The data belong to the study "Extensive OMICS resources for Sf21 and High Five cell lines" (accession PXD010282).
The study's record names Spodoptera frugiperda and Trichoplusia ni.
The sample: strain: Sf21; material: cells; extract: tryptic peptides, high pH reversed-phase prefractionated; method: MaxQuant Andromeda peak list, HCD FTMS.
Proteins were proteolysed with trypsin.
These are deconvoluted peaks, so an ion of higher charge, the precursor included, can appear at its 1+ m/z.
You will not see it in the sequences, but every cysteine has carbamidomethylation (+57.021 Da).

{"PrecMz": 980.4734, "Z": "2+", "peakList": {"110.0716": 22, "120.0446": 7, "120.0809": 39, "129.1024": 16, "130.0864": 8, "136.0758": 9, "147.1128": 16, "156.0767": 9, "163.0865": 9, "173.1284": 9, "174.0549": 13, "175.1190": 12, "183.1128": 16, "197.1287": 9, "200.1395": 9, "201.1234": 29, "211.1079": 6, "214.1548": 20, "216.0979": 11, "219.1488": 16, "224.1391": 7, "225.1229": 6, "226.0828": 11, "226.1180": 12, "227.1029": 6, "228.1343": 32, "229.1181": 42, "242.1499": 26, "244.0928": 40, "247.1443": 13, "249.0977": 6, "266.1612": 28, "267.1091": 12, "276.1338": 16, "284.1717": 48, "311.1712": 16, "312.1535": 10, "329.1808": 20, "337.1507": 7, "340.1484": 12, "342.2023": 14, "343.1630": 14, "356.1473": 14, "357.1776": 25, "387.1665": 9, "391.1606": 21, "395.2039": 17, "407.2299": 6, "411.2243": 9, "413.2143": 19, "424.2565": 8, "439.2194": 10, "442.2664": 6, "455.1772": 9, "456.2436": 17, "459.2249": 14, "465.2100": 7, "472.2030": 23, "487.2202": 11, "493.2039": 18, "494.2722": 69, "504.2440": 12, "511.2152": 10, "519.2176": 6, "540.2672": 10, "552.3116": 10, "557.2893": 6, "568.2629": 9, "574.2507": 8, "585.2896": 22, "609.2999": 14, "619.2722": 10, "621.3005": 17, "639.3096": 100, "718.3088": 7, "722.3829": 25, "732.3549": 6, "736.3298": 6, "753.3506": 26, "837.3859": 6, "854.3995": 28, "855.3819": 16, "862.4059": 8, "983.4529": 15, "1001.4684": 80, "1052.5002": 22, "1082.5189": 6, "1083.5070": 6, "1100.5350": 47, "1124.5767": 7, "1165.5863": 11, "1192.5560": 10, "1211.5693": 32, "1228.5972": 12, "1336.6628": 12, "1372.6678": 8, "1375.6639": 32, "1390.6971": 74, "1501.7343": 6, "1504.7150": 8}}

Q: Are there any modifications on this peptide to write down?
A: Modifications to report: none.

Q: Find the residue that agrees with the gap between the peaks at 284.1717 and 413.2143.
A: For a gap of 129.0426, the match is glutamate (E), with residue mass 129.0426.

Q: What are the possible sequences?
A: LDLNEFQVFTNPEEHK
P(correct): 0.99
Alternative assignments: n/a

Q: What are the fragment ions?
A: 147.1128 (y1) | 284.1717 (y2) | 413.2143 (y3) | 639.3096 (y5) | 753.3506 (y6) | 854.3995 (y7) | 1001.4684 (y8) | 1100.5350 (y9) | 1228.5972 (y10) | 1375.6639 (y11) | 1504.7150 (y12) | 229.1181 (b2) | 342.2023 (b3) | 456.2436 (b4) | 585.2896 (b5) | 732.3549 (b6) | 129.1024 (y1-H2O) | 130.0864 (y1-NH3) | 266.1612 (y2-H2O) | 395.2039 (y3-H2O) | 621.3005 (y5-H2O) | 736.3298 (y6-NH3) | 983.4529 (y8-H2O) | 1082.5189 (y9-H2O) | 1083.5070 (y9-NH3) | 1211.5693 (y10-NH3) | 211.1079 (b2-H2O) | 439.2194 (b4-NH3) | 568.2629 (b5-NH3) | 201.1234 (a2) | 557.2893 (a5) | 200.1395 (LN-CO internal) | 216.0979 (TN internal) | 219.1488 (VF-CO internal) | 226.0828 (NE-H2O internal) | 227.1029 (PE internal) | 228.1343 (LN internal) | 244.0928 (NE internal) | 247.1443 (VF internal) | 249.0977 (EH-H2O internal) | 267.1091 (EH internal) | 276.1338 (FQ internal) | 343.1630 (DLN internal) | 356.1473 (PEE internal) | 357.1776 (LNE internal) | 391.1606 (NEF internal) | 472.2030 (DLNE internal) | 493.2039 (PEEH internal) | 504.2440 (LNEF internal) | 519.2176 (NEFQ internal) | 110.0716 (imm. H) | 120.0809 (imm. F)

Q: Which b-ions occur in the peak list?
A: b2, b3, b4, b5 and b6.

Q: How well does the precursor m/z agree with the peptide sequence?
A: From the calculated m/z, 980.4760, an error of -2.6 ppm follows.